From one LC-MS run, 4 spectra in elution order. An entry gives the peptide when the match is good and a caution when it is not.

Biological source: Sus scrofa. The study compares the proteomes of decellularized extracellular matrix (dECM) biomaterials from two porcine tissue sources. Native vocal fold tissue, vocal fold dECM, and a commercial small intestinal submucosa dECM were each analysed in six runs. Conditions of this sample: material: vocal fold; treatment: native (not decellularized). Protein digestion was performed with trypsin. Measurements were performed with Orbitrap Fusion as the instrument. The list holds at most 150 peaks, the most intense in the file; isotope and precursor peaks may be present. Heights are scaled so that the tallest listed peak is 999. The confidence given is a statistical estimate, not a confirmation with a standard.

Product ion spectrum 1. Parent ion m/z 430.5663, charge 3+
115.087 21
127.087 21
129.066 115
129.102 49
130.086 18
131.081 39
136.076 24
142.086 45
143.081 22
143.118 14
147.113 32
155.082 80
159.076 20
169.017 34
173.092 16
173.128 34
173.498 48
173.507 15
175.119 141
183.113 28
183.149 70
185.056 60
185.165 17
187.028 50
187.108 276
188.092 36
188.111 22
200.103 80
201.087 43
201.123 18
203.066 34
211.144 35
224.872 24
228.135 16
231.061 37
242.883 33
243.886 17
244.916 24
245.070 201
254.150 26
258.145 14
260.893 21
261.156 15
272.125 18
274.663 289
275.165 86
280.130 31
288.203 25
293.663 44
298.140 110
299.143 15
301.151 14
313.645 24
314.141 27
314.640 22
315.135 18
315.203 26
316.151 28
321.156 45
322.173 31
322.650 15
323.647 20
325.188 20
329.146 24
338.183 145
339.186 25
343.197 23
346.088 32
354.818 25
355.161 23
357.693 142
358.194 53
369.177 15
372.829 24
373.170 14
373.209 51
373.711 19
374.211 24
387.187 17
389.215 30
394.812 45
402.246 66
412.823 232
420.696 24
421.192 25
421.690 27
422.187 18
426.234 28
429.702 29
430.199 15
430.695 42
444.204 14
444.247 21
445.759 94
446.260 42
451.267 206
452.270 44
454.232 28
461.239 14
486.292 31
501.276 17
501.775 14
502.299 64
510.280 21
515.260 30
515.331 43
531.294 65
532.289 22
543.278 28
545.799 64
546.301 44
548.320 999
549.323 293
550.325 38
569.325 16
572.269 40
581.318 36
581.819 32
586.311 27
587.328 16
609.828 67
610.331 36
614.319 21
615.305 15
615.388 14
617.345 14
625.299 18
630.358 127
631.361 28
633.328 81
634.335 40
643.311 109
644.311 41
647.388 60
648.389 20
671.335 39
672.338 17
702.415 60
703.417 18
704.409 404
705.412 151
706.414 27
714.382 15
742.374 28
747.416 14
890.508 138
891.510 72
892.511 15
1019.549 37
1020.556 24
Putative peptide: AGAAEK[Carboxymethyl]GVPLYR - medium, 75%
Marked peaks: y1 = 175.119, y2 = 338.183, y3 = 451.267, y4 = 548.320, y4^2 = 274.663, y5 = 647.388, y6 = 704.409, y7 = 890.508, y7^2 = 445.759, y8 = 1019.549, y8^2 = 510.280, y9^2 = 545.799, y10^2 = 581.318, y11^2 = 609.828, b2 = 129.066, b3 = 200.103, b7 = 643.311, b8 = 742.374, y2-NH3 = 321.156, y4-NH3 = 531.294, y5-NH3 = 630.358, y8-H2O^2 = 501.276, b7-H2O = 625.299, b7-NH3^2 = 313.645, a8 = 714.382, internal-AA-CO = 115.087, internal-AA = 143.081, internal-AE-CO = 173.092, internal-PL-CO = 183.149, internal-AE = 201.087, internal-PL = 211.144, internal-GVP = 254.150, internal-AAE = 272.125, internal-EK[Carboxymethyl]-H2O = 298.140, internal-EK[Carboxymethyl] = 316.151, internal-GAAE = 329.146, internal-K[Carboxymethyl]GV = 343.197, internal-EK[Carboxymethyl]G-H2O = 355.161, internal-AEK[Carboxymethyl]-H2O = 369.177, internal-EK[Carboxymethyl]G = 373.170, internal-PLY = 374.211, internal-AEK[Carboxymethyl] = 387.187, Y immonium = 136.076, y4^2 iso1 = 275.165, internal-EK[Carboxymethyl]-H2O iso1 = 299.143, y2 iso1 = 339.186, y7^2 iso1 = 446.260, y3 iso1 = 452.270, y8-H2O^2 iso1 = 501.775, y9^2 iso1 = 546.301, y4 iso1 = 549.323, y4 iso2 = 550.325, y10^2 iso1 = 581.819, y11^2 iso1 = 610.331, y5-NH3 iso1 = 631.361, b7 iso1 = 644.311, y5 iso1 = 648.389, y6 iso1 = 705.412, y6 iso2 = 706.414, y7 iso1 = 891.510, y7 iso2 = 892.511, y8 iso1 = 1020.556

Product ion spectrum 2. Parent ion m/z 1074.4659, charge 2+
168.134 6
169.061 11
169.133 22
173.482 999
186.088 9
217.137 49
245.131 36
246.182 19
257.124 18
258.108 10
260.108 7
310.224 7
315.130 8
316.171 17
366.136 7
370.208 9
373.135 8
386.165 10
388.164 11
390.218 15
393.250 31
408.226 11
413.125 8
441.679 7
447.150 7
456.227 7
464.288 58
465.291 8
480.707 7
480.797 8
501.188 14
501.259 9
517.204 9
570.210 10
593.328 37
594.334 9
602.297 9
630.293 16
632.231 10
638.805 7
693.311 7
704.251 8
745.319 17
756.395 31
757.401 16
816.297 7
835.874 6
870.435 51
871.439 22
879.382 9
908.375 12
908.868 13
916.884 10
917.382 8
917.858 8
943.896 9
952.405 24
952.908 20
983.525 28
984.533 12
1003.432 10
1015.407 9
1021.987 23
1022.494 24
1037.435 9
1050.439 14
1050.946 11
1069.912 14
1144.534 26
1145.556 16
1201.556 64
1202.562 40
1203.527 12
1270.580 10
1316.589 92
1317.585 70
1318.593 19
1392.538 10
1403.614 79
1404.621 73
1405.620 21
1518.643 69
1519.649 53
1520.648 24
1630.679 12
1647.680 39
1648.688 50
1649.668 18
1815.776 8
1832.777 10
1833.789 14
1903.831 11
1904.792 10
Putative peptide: LMAGQEDSN[Deamidated]GC[Carboxymethyl]INYEAFVK - high, 99%
Marked peaks: y2 = 246.182, y3 = 393.250, y4 = 464.288, y5 = 593.328, y6 = 756.395, y7 = 870.435, y8 = 983.525, y9 = 1144.534, y10 = 1201.556, y11 = 1316.589, y12 = 1403.614, y13 = 1518.643, y14 = 1647.680, y16 = 1832.777, y16^2 = 916.884, y17^2 = 952.405, b2 = 245.131, b3 = 316.171, b6 = 630.293, b7 = 745.319, b13 = 1392.538, y12-H2O^2 = 693.311, y16-NH3^2 = 908.375, y17-NH3^2 = 943.896, a2 = 217.137, a6 = 602.297, internal-AGQ = 257.124, internal-MAG = 260.108, internal-GQE = 315.130, internal-QED = 373.135, internal-AGQE = 386.165, internal-MAGQ = 388.164, y4 iso1 = 465.291, y5 iso1 = 594.334, y6 iso1 = 757.401, y7 iso1 = 871.439, y16^2 iso1 = 917.382, y17^2 iso1 = 952.908, y8 iso1 = 984.533, y10 iso1 = 1202.562, y11 iso1 = 1317.585, y11 iso2 = 1318.593, y12 iso1 = 1404.621, y12 iso2 = 1405.620, y13 iso1 = 1519.649, y13 iso2 = 1520.648, y14 iso1 = 1648.688, y16 iso1 = 1833.789

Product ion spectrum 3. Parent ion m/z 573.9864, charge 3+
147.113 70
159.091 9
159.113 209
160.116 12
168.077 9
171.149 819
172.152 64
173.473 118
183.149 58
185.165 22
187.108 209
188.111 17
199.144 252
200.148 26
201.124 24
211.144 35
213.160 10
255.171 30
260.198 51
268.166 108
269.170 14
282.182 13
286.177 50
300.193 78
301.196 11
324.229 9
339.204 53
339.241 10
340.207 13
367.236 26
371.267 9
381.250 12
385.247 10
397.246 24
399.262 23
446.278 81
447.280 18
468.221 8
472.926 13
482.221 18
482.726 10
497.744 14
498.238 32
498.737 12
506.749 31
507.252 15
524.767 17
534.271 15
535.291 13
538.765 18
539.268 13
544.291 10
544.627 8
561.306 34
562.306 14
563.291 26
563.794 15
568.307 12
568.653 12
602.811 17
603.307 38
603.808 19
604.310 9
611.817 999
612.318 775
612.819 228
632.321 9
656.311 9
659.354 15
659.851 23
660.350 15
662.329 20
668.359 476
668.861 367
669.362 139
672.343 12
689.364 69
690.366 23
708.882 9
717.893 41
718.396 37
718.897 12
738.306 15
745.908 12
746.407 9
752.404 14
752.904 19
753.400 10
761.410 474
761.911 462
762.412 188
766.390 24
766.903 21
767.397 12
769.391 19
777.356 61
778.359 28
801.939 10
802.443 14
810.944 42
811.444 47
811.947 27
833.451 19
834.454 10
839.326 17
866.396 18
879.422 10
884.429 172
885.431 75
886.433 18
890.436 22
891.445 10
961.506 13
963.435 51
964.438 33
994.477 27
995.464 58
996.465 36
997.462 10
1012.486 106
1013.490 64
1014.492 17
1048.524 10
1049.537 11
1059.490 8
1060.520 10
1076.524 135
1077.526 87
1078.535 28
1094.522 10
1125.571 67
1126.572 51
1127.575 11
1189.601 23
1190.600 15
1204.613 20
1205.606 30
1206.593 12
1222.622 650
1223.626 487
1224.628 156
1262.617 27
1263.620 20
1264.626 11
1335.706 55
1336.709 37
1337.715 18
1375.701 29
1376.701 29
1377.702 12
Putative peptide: VVSVLPIQHEDWLKG - high, 99%
Marked peaks: y3^2 = 159.113, y7 = 884.429, y8 = 1012.486, y8^2 = 506.749, y9 = 1125.571, y9^2 = 563.291, y10 = 1222.622, y10^2 = 611.817, y11 = 1335.706, y11^2 = 668.359, y12^2 = 717.893, y13^2 = 761.410, y14^2 = 810.944, b2 = 199.144, b3 = 286.177, b4 = 385.247, y2-NH3 = 187.108, y3-NH3 = 300.193, y8-H2O = 994.477, y8-NH3 = 995.464, y8-H2O^2 = 497.744, y8-NH3^2 = 498.238, y10-H2O = 1204.613, y10-NH3 = 1205.606, y10-H2O^2 = 602.811, y10-NH3^2 = 603.307, y11-H2O^2 = 659.354, y11-NH3^2 = 659.851, y12-H2O^2 = 708.882, y13-H2O^2 = 752.404, y14-H2O^2 = 801.939, b3-H2O = 268.166, b4-H2O = 367.236, a2 = 171.149, prec-NH3^3 = 568.307, internal-LP-CO = 183.149, internal-VL-CO = 185.165, internal-LP = 211.144, internal-VL = 213.160, internal-LPI = 324.229, internal-PIQ = 339.204, internal-SVLP = 397.246, internal-VSVL = 399.262, W immonium = 159.091, a2 iso1 = 172.152, y2-NH3 iso1 = 188.111, b2 iso1 = 200.148, b3-H2O iso1 = 269.170, y3-NH3 iso1 = 301.196, internal-PIQ iso1 = 340.207, y8-NH3^2 iso1 = 498.737, y8^2 iso1 = 507.252, y9^2 iso1 = 563.794, y10-NH3^2 iso1 = 603.808, y10-NH3^2 iso2 = 604.310, y10^2 iso1 = 612.318, y10^2 iso2 = 612.819, y11-NH3^2 iso1 = 660.350, y11^2 iso1 = 668.861, y11^2 iso2 = 669.362, y12^2 iso1 = 718.396, y12^2 iso2 = 718.897, y13-H2O^2 iso1 = 752.904, y13-H2O^2 iso2 = 753.400, y13^2 iso1 = 761.911, y13^2 iso2 = 762.412, y14-H2O^2 iso1 = 802.443, y14^2 iso1 = 811.444, y14^2 iso2 = 811.947, y7 iso1 = 885.431, y7 iso2 = 886.433, y8-NH3 iso1 = 996.465, y8-NH3 iso2 = 997.462, y8 iso1 = 1013.490, y8 iso2 = 1014.492, y9 iso1 = 1126.572, y9 iso2 = 1127.575, y10 iso1 = 1223.626, y10 iso2 = 1224.628, y11 iso1 = 1336.709, y11 iso2 = 1337.715

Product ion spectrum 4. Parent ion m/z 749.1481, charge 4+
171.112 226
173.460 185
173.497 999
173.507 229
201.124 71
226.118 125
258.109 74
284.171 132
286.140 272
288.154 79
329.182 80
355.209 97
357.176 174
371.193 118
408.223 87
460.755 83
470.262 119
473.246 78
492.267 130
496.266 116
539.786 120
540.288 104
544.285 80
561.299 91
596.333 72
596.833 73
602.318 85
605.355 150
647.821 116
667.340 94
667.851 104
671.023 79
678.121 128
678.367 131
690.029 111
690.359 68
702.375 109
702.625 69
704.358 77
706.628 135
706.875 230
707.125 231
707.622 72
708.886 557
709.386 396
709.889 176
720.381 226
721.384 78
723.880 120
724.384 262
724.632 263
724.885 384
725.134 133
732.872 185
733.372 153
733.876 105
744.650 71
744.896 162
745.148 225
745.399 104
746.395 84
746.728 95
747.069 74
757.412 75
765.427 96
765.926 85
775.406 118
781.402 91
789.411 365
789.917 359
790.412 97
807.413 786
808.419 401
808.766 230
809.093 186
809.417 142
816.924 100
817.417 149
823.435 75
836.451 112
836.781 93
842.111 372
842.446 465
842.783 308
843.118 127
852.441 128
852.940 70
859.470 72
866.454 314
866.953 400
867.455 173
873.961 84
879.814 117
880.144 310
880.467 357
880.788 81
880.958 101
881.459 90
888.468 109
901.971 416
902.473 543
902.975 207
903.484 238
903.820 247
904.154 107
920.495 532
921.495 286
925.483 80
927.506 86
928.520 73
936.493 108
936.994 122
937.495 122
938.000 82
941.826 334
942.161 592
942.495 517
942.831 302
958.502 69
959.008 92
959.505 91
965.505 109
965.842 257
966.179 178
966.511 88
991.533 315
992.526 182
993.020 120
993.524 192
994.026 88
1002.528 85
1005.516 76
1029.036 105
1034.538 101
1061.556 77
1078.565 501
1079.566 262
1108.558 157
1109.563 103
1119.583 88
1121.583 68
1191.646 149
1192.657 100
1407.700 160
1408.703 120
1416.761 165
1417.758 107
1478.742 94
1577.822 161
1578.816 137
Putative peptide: VADALTK[Carboxymethyl]AVGHLDDLPGALSALSDLHAHK - medium, 70%
Marked peaks: y2 = 284.171, y3 = 355.209, y4 = 492.267, y5 = 605.355, y6 = 720.381, y7 = 807.413, y8 = 920.495, y8^2 = 460.755, y9 = 991.533, y9^2 = 496.266, y10 = 1078.565, y10^2 = 539.786, y11 = 1191.646, y11^2 = 596.333, y14 = 1416.761, y14^2 = 708.886, y15^2 = 765.427, y17^2 = 880.467, y19^2 = 1005.516, y24^3 = 842.111, y25^3 = 879.814, y27^3 = 941.826, y28^3 = 965.505, y28^4 = 724.384, b2 = 171.112, b3 = 286.140, b4 = 357.176, b5 = 470.262, b7 = 757.412, b9 = 927.506, b11 = 1121.583, b11^2 = 561.299, b14^2 = 732.872, b15 = 1577.822, b15^2 = 789.411, b17^2 = 866.454, b18^2 = 901.971, b19^2 = 958.502, y6-H2O = 702.375, y8-H2O = 902.473, b20-NH3^2 = 993.524, b21-NH3^2 = 1029.036, a4 = 329.182, prec-H2O^4 = 744.650, prec-NH3^4 = 744.896, internal-LS = 201.124, internal-PGA = 226.118, internal-ADA = 258.109, internal-TK[Carboxymethyl] = 288.154, internal-ADAL = 371.193, y10^2 iso1 = 540.288, y11^2 iso1 = 596.833, y14^2 iso1 = 709.386, y14^2 iso2 = 709.889, y6 iso1 = 721.384, y28^4 iso1 = 724.632, y28^4 iso2 = 724.885, y28^4 iso3 = 725.134, b14^2 iso1 = 733.372, b14^2 iso2 = 733.876, prec-NH3^4 iso1 = 745.148, prec-NH3^4 iso2 = 745.399, y15^2 iso1 = 765.926, b15^2 iso1 = 789.917, b15^2 iso2 = 790.412, y7 iso1 = 808.419, y7 iso2 = 809.417, y24^3 iso1 = 842.446, y24^3 iso2 = 842.783, y24^3 iso3 = 843.118, b17^2 iso1 = 866.953, b17^2 iso2 = 867.455, y25^3 iso1 = 880.144, y8-H2O iso1 = 903.484, y8 iso1 = 921.495, y27^3 iso1 = 942.161, y27^3 iso2 = 942.495, y27^3 iso3 = 942.831, b19^2 iso1 = 959.008, b19^2 iso2 = 959.505, y28^3 iso1 = 965.842, y28^3 iso2 = 966.179, y28^3 iso3 = 966.511, b20-NH3^2 iso1 = 994.026, y10 iso1 = 1079.566, y11 iso1 = 1192.657, y14 iso1 = 1417.758, b15 iso1 = 1578.816